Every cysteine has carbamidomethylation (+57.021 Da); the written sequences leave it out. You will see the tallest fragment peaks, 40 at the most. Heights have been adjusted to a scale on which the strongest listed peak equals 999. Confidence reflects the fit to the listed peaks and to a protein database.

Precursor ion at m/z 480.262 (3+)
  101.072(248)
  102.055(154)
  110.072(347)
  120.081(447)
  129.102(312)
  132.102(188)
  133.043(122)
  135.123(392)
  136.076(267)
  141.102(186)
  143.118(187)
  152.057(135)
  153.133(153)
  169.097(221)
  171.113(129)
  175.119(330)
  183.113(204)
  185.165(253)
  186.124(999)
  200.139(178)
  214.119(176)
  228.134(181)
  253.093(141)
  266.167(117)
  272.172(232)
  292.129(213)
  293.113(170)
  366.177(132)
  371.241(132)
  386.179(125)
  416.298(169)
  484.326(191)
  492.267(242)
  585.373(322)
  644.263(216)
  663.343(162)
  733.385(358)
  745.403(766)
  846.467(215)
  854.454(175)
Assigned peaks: y1 +R (175.12) | y3 +KL (416.30) | y4^2 +D (266.17) | y6 +SD (733.39) | y7 +L (846.47) | y8^2 +H (492.27) | y11^2 +NID (663.34) | b2 +LN (228.13) | a2 (200.14) | int. IDH (366.18) | imm. H (110.07)
Rank 1: LNIDHLSDDKLR
Conf.: firm, 99%
Next best: none found
Mods: none
Chemical formula: C61H103N19O21
Bonds covered: 8 of 11
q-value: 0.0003
From protein: Troponin T, fast skeletal muscle (Tnnt3, Q9QZ47)
Protein positions: 200-211
Measured neutral mass: 1437.764 Da
Cleavage: one end was not made by the enzyme

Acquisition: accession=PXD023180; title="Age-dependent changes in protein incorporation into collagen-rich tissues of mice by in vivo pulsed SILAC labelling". Material from Mus musculus was analysed. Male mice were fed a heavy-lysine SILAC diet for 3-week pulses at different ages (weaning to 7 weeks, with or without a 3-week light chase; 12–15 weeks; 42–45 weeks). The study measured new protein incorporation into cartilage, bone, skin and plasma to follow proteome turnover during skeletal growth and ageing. Sample details: treatment: pulsed SILAC heavy lysine diet. The proteins were cleaved with trypsin. The fragmentation method was HCD.